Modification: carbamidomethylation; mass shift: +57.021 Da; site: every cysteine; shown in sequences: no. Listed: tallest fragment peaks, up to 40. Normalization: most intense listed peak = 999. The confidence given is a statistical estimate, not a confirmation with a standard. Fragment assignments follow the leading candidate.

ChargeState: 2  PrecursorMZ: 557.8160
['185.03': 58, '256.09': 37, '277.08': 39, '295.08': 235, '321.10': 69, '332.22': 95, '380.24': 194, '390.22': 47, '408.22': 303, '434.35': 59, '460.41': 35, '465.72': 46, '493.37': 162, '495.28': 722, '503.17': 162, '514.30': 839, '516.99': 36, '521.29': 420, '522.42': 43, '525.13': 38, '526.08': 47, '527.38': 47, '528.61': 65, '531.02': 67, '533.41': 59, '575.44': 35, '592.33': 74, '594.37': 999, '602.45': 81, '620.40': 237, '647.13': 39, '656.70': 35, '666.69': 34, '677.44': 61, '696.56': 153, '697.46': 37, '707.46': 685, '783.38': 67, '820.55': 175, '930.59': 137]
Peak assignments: nothing assigned
Possible identities: no confident match

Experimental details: Organisms in this study: Mus musculus and Rattus norvegicus. Sample conditions: material: brain membrane fraction; genotype: HA-CBLN1 knock-in; treatment: affinity purification with anti-HA-CBLN1; method: Orbitrap Elite, CID top10. The enzyme used for digestion was trypsin. Low-resolution MS/MS; allow 0.5 m/z on fragment masses.